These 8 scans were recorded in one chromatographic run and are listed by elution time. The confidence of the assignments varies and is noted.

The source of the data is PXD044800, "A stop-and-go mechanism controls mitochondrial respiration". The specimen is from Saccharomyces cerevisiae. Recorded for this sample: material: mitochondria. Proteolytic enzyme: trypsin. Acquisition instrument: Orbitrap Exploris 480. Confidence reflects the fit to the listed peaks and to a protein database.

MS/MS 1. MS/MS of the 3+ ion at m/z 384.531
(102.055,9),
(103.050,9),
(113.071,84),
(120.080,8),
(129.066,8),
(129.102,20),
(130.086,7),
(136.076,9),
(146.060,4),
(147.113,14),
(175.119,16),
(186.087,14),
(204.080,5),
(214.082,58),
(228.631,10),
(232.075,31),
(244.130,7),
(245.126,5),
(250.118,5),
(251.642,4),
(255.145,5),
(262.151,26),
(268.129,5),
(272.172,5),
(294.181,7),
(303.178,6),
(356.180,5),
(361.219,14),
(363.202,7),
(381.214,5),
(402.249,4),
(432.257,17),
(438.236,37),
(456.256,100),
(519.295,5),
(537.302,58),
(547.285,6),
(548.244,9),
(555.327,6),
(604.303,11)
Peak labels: y1 at 175.119; y2 at 262.151; y3 at 361.219; y4 at 432.257; y5 at 547.285; y6 at 604.303; y2-NH3 at 245.126
Candidates, best first: {"KSW[Trp->Kynurenin]AAGDAVSR": "35%", "none of these": "65%"}
Measured neutral mass: 1150.571 Da

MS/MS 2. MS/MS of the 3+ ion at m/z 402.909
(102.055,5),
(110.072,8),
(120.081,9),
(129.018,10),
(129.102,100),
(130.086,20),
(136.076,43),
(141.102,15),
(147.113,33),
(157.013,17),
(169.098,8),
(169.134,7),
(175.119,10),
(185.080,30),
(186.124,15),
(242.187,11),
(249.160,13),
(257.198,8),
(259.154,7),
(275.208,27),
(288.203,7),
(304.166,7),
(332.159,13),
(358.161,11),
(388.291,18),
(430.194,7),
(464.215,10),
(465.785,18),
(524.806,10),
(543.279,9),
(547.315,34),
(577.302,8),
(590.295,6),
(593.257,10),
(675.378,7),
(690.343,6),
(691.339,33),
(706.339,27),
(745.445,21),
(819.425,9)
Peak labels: y1 at 147.113; y2 at 275.208; y3 at 388.291; y6 at 745.445; y7++ at 465.785; y8++ at 547.315; b4 at 577.302; b5 at 706.339; b6 at 819.425; y1-H2O at 129.102; y1-NH3 at 130.086; y2-H2O at 257.198; a2 at 249.160; internal-IK at 242.187; internal-DEI at 358.161; internal-K[Carbamidomethyl]DE at 430.194; internal-YK[Carbamidomethyl]D at 464.215; internal-K[Carbamidomethyl]DEI at 543.279; internal-YK[Carbamidomethyl]DE at 593.257; imm E at 102.055; imm Y at 136.076
Candidates, best first: {"LYK[Carbamidomethyl]DEIIKK": "75%", "none of these": "25%"}
Measured neutral mass: 1205.705 Da

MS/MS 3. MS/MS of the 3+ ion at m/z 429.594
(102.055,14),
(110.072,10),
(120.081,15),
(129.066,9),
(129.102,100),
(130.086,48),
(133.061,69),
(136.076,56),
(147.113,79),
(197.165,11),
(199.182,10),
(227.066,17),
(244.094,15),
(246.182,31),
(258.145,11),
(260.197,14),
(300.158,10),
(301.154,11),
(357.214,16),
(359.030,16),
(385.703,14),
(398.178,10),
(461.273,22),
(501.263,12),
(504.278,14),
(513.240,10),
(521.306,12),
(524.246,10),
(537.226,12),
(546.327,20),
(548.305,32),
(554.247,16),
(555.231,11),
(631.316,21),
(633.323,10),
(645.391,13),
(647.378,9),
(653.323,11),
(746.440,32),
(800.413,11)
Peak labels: y1 at 147.113; y2 at 246.182; y4 at 546.327; y5 at 645.391; y6 at 746.440; b3 at 357.214; b9++ at 521.306; y1-H2O at 129.102; y1-NH3 at 130.086; internal-IDA at 300.158
Candidates, best first: {"KIDAITVK[Carbamidomethyl]DVK": "70%", "none of these": "30%"}
Measured neutral mass: 1285.760 Da

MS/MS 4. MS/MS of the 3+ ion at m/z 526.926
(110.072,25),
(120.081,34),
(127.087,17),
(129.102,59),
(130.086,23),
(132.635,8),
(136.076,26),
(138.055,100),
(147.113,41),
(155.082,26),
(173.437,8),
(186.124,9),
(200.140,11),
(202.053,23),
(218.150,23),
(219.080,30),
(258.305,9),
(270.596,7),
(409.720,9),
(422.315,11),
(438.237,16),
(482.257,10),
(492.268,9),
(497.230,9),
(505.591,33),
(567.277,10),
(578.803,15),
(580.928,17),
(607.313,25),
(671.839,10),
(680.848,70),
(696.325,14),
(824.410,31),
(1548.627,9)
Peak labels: y1 at 147.113; y2 at 218.150; y4 at 438.237; y5 at 567.277; y6 at 696.325; y7 at 824.410; y9++ at 578.803; y10++ at 607.313; y11++ at 680.848; b2 at 219.080; y1-H2O at 129.102; y1-NH3 at 130.086; y2-H2O at 200.140; y11-H2O++ at 671.839; b2-CH4SO at 155.082; precursor-CH4SO+++ at 505.591; imm F at 120.081; imm Y at 136.076
Candidates, best first: {"AM[Oxidation]FGFK[Carbamidomethyl]KEEGYAK": "70%", "none of these": "30%"}
Measured neutral mass: 1577.756 Da

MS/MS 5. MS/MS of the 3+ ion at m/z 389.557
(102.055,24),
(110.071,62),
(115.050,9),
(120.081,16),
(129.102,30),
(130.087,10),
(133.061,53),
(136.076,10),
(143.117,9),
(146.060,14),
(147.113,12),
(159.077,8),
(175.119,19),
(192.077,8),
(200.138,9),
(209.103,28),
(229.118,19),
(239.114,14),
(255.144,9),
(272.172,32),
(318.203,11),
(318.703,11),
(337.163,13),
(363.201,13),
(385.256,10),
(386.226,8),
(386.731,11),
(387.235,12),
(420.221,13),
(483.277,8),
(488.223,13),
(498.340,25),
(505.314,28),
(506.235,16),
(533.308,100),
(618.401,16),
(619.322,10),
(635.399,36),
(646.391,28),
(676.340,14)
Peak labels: y1 at 147.113; y5++ at 386.226; y1-H2O at 129.102; y1-NH3 at 130.087; imm Y at 136.076
Candidates, best first: {"NPIAYK[Carbamidomethyl]YIK": "35%", "none of these": "65%"}
Measured neutral mass: 1165.649 Da

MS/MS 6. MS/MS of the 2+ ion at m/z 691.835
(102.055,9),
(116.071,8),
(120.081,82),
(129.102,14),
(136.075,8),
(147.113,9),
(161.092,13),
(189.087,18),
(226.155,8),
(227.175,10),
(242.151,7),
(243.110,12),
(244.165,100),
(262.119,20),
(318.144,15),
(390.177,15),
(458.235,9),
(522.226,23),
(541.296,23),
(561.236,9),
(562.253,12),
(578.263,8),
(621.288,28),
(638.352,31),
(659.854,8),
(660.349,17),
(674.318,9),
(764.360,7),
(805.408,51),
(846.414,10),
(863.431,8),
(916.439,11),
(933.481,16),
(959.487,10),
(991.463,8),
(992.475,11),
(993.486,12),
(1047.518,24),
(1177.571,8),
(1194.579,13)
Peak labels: y1 at 147.113; y2 at 244.165; y4 at 522.226; y5 at 621.288; y7 at 805.408; y8 at 933.481; y9 at 1047.518; y10 at 1194.579; b2 at 189.087; b5 at 578.263; y1-H2O at 129.102; y2-H2O at 226.155; y8-NH3 at 916.439; y8-H2O++ at 458.235; y10-NH3 at 1177.571; b3-H2O at 318.144; b5-NH3 at 561.236; b6-NH3 at 674.318; a2 at 161.092; internal-QI at 242.151; internal-NQ at 243.110; internal-FN at 262.119; internal-FNQ at 390.177; imm F at 120.081
Candidates, best first: {"STFNQIAVM[Dioxidation]DPK": "85%", "none of these": "15%"}
Mods: dioxidation on M9 | Theoretical neutral mass: 1381.6548 Da | From protein: Glycerol-3-phosphate dehydrogenase, mitochondrial (GUT2, P32191) | Measured neutral mass: 1381.655 Da

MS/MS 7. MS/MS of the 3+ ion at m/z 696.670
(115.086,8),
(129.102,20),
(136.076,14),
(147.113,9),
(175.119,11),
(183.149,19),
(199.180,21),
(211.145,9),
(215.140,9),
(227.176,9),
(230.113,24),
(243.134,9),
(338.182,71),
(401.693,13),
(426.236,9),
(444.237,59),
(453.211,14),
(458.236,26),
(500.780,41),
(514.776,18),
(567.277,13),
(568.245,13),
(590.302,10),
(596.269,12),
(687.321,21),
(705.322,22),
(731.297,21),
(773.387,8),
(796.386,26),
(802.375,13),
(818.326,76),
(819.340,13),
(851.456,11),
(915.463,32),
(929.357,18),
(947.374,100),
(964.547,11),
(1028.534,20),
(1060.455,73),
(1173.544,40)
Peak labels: y1 at 175.119; y2 at 338.182; y3 at 453.211; y4 at 568.245; y5 at 731.297; y6 at 818.326; y7 at 947.374; y8 at 1060.455; y9 at 1173.544; b5 at 590.302; b6 at 705.322; b7 at 802.375; b7++ at 401.693; b8 at 915.463; b8++ at 458.236; b9 at 1028.534; b9++ at 514.776; y7-H2O at 929.357; b6-H2O at 687.321; b9-CH4SO at 964.547; internal-PI-CO at 183.149; internal-II-CO at 199.180; internal-PI at 211.145; internal-IE-CO at 215.140; internal-II at 227.176; internal-IE at 243.134; imm Y at 136.076
Candidates, best first: {"KGTM[Oxidation]K[Formyl]DPIIIESYDDYR": "70%", "[Formyl]-KGTM[Oxidation]KDPIIIESYDDYR": "10%", "K[Formyl]GTM[Oxidation]KDPIIIESYDDYR": "5%"}
From protein: Cytochrome c oxidase subunit 4, mitochondrial (COX4, P04037) | Measured neutral mass: 2086.988 Da

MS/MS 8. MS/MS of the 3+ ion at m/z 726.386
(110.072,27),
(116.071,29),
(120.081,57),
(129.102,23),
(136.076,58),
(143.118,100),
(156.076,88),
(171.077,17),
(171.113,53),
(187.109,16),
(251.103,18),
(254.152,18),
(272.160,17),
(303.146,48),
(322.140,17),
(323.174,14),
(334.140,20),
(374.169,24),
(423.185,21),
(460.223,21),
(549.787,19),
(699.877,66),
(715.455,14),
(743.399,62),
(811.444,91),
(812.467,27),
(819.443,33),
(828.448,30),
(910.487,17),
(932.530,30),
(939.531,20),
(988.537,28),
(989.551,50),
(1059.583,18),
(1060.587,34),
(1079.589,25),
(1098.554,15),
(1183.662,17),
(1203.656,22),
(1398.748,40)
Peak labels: y1 at 156.076; y2 at 303.146; y7 at 811.444; y8 at 939.531; y12 at 1398.748; y12++ at 699.877; y13++ at 743.399; y15++ at 828.448; b2 at 171.113; b3 at 272.160; y15-H2O++ at 819.443; b3-H2O at 254.152; a2 at 143.118; internal-VS at 187.109; internal-SY at 251.103; internal-SYA at 322.140; internal-TSYA at 423.185; imm H at 110.072; imm F at 120.081; imm Y at 136.076
Candidates, best first: {"GITSYAVSPYAQKPLQGIFH": "90%"}
Mods: none | Theoretical neutral mass: 2176.1317 Da | From protein: Cytochrome b-c1 complex subunit 8, mitochondrial (QCR8, P08525) | Measured neutral mass: 2176.136 Da